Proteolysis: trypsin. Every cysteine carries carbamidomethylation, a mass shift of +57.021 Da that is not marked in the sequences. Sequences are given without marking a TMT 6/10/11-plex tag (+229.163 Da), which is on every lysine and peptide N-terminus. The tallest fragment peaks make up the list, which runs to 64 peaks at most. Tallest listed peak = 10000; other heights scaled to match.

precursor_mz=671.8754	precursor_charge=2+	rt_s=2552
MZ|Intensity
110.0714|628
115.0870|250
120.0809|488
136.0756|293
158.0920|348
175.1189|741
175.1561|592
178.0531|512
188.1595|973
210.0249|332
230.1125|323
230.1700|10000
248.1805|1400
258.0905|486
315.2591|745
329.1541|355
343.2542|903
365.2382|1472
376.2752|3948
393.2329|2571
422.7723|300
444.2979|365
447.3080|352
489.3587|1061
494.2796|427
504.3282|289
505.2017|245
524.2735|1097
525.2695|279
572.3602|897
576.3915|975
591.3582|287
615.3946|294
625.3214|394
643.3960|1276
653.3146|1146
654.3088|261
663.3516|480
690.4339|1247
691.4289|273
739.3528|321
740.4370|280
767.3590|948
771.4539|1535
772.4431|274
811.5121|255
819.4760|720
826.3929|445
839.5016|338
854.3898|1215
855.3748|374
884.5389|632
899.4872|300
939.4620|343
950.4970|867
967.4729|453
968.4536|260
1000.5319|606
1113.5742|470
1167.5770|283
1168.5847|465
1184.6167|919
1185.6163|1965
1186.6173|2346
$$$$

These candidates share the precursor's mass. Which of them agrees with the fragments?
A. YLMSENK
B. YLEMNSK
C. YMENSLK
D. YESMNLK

Chosen: C (YMENSLK). b and y ions matched to peaks: 3 for A, 3 for B, 11 for C and 5 for D.

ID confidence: confident, 98%
Explained peaks: 136.08 [immonium Y] | 230.17 [tag ion] | 365.24 [a1] | 376.28 [y1] | 393.23 [b1] | 489.36 [y2] | 524.27 [b2] | 576.39 [y3] | 625.32 [a3] | 653.31 [b3] | 690.43 [y4] | 767.36 [b4] | 819.48 [y5] | 826.39 [a5] | 854.39 [b5] | 967.47 [b6]